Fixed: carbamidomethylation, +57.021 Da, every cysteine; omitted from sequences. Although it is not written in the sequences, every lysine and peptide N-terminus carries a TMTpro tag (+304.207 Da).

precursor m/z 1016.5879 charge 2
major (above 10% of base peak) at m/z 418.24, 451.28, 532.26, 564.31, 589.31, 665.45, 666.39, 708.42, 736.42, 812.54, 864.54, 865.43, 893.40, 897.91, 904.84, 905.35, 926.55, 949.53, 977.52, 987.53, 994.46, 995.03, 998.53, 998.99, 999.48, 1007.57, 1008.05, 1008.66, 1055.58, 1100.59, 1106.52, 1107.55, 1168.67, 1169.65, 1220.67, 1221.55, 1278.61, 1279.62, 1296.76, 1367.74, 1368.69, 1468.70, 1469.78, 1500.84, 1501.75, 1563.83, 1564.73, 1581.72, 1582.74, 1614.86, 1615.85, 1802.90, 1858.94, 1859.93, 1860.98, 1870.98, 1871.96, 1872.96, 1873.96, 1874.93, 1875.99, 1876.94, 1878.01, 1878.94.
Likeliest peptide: LNGFQLENFTLK
Chance of being right: 0.99
Next best: nothing close
Elemental formula: C82[13C]14H152N18[15N]4O25
Cleavages seen: 11 of 11
Protein: Insulin-like growth factor 2 mRNA-binding protein 3 (IGF2BP3, O00425)
Residues the ladder does not order: none
Fragment annotation: 418.24 (b1), 451.28 (y1), 532.26 (b2), 564.31 (y2), 589.31 (b3), 665.45 (y3), 666.39 (y3 iso1), 708.42 (a4), 736.42 (b4), 812.54 (y4), 864.54 (b5), 865.43 (b5 iso1), 926.55 (y5), 949.53 (a6), 977.52 (b6), 1008.05 (p-H2O²⁺), 1055.58 (y6), 1106.52 (b7), 1107.55 (b7 iso1), 1168.67 (y7), 1169.65 (y7 iso1), 1220.67 (b8), 1221.55 (b8 iso1), 1279.62 (y8-NH3), 1296.76 (y8), 1367.74 (b9), 1368.69 (b9 iso1), 1468.70 (b10), 1469.78 (b10 iso1), 1500.84 (y10), 1501.75 (y10 iso1), 1563.83 (b11-H2O), 1564.73 (b11-H2O iso1), 1581.72 (b11), 1582.74 (b11 iso1), 1614.86 (y11), 1615.85 (y11 iso1)

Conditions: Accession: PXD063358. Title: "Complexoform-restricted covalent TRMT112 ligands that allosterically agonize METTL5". The sample under study is from Homo sapiens. Recorded for this sample: strain: Ramos; material: cells; extract: streptavidin enrichment of probe-labelled proteins (protein-directed ABPP); method: TMT multiplex, MS3, Orbitrap; multiplexed conditions: DMSO or competitors FWG-1A, FWG-1B, FWG-2A, FWG-2B (50 µM, 3 h) followed by alkyne probes FWG-3A, FWG-3B, FWG-4A, FWG-4B (10 µM, 1 h); fraction: 10. Enzyme: trypsin. Peptides were fragmented with CID. Fragment masses are of low resolution, good to about 0.5 m/z.